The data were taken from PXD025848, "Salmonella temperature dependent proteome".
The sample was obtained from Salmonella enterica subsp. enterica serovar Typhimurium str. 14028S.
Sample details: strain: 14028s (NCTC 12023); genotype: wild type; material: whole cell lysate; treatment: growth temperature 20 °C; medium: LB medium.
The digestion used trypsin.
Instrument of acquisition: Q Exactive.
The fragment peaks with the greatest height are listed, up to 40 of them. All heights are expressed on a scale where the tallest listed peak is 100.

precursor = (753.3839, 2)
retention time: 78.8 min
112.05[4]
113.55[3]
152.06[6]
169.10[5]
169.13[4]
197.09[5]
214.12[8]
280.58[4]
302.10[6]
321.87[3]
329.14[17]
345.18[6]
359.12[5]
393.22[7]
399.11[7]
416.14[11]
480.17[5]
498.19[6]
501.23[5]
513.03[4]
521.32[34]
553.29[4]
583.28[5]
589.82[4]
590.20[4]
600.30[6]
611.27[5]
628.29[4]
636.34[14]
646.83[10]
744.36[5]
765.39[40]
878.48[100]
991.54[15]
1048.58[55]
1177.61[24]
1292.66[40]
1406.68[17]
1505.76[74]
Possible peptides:
1. VNDEGIIEDARFK (99%)
Cleavages seen: 9 of 12
Measured neutral mass: 1504.753 Da
What each peak is: b2-NH3+ (197.09); b2+ (214.12); internal DEG (302.10); b3+ (329.14); internal NDE (359.12); internal NDEG (416.14); b5-NH3+ (498.19); y4+ (521.32); a6+ (600.30); b6-NH3+ (611.27); b6+ (628.29); y5+ (636.34); y11++ (646.83); y6+ (765.39); y7+ (878.48); y8+ (991.54); y9+ (1048.58); y10+ (1177.61); y11+ (1292.66); y12+ (1406.68); precursor+ (1505.76)